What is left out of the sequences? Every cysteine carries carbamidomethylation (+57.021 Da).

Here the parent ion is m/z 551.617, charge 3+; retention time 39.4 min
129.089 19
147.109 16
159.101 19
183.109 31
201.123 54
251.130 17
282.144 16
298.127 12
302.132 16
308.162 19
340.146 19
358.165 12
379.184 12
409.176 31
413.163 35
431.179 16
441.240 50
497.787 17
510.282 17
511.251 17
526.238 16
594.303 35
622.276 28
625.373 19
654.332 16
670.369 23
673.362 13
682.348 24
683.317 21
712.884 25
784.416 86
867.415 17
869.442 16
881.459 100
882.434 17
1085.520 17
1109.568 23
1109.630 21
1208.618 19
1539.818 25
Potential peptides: {"EVESVDLPNCHLIK": 0.90}
Modifications: only the fixed ones
Formula: C71H117N19O24S
Calculated monoisotopic mass: 1651.8240 Da
Share of listed intensity explained: 44%
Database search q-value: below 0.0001
Protein match: Serum paraoxonase/arylesterase 2 (Pon2, Q62086)
Species: Mus musculus
Precursor neutral mass: 1651.829 Da
Fragment matches: 670.369 is y5, 784.416 is y6 +N, 881.459 is y7 +P, 441.240 is y7^2+, 497.787 is y8^2+ +L, 1109.568 is y9 +D, 358.165 is b3 +EVE, 869.442 is b8, 340.146 is b3-H2O, 201.123 is a2, 431.179 is ESVD internal, 622.276 is PNCHL internal

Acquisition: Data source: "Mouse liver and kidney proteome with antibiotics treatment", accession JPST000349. The sample was obtained from Mus musculus. Liver and kidney membrane fractions (crude and plasma membrane), digested and analysed on a TripleTOF 5600 in information-dependent acquisition mode. Peptides were generated by digestion with trypsin. Measured on TripleTOF 5600.